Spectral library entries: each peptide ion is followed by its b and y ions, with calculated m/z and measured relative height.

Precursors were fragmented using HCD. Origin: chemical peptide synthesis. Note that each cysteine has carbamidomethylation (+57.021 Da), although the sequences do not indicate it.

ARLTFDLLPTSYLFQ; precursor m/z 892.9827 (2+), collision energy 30
147.076 : 540 [y1]
294.145 : 710 [y2]
407.229 : 50 [y3]
442.277 : 20 [b4]
465.774 : 20 [b8++]
570.292 : 30 [y4]
589.346 : 50 [b5]
657.324 : 20 [y5]
689.872 : 80 [b12++]
704.373 : 330 [b6]
746.414 : 30 [b13++]
817.457 : 260 [b7]
855.425 : 300 [y7]
930.541 : 1000 [b8]
968.509 : 50 [y8]
1128.641 : 80 [b10]
1215.673 : 120 [b11]
1378.737 : 280 [b12]
1491.821 : 340 [b13]
1638.889 : 80 [b14]

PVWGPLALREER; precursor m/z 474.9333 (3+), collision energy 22
197.128 : 138 [b2]
383.208 : 17 [b3]
492.285 : 34 [y8++]
520.796 : 138 [y9++]
613.836 : 1000 [y10++]
663.370 : 121 [y11++]

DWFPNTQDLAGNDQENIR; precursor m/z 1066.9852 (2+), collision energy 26
175.119 : 90 [y1]
288.203 : 230 [y2]
302.114 : 390 [b2]
402.246 : 50 [y3]
449.182 : 60 [b3]
531.289 : 40 [y4]
659.347 : 100 [y5]
774.374 : 70 [y6]
842.898 : 1000 [y15++]
888.417 : 60 [y7]
916.432 : 350 [y16++]
945.438 : 350 [y8]
1016.476 : 290 [y9]
1129.560 : 90 [y10]
1244.587 : 160 [y11]
1372.645 : 110 [y12]
1473.693 : 50 [y13]
1587.736 : 50 [y14]
1684.789 : 220 [y15]

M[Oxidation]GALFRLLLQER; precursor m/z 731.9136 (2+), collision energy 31
175.119 : 1000 [y1]
205.064 : 220 [b2]
276.101 : 240 [b3]
304.162 : 90 [y2]
389.185 : 80 [b4]
432.220 : 100 [y3]
516.307 : 120 [b9++]
537.825 : 160 [y8++]
545.304 : 190 [y4]
644.858 : 90 [b11++]
658.388 : 350 [y5]
771.472 : 370 [y6]
918.523 : 120 [b8]
1031.607 : 240 [b9]
1159.666 : 160 [b10]
1288.708 : 330 [b11]